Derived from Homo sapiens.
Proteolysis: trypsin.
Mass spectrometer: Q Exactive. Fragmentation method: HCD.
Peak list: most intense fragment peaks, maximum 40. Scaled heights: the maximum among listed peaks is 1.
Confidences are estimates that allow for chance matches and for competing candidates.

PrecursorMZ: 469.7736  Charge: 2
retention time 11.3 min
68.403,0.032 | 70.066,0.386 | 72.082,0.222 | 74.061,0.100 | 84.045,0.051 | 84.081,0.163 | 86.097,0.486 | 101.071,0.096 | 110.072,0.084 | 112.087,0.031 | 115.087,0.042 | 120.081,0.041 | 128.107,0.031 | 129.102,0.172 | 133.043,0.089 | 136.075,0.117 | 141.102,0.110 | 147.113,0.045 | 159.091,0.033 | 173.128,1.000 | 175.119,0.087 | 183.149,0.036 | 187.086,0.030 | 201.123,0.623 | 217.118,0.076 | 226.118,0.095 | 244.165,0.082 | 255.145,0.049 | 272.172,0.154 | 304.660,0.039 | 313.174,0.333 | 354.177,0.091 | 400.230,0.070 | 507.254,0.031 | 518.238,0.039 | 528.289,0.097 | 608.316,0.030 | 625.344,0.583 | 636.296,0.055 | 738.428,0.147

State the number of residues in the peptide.
Length: 8 residues.

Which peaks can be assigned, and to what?
70.066: immonium P, 72.082: immonium V, 74.061: a(1), 84.045: immonium Q-NH3, 86.097: immonium L/I, 101.071: immonium Q, 112.087: immonium R-NH3, 173.128: a(2), 175.119: y(1), 201.123: b(2), 226.118: internal-PQ, 255.145: y(2)-NH3, 272.172: y(2), 304.660: y(5)-NH3++, 313.174: y(5)++, 354.177: internal-PQQ, 400.230: y(3), 528.289: y(4), 608.316: y(5)-NH3, 625.344: y(5), 738.428: y(6)

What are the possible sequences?
TVLPQQPR (0.99)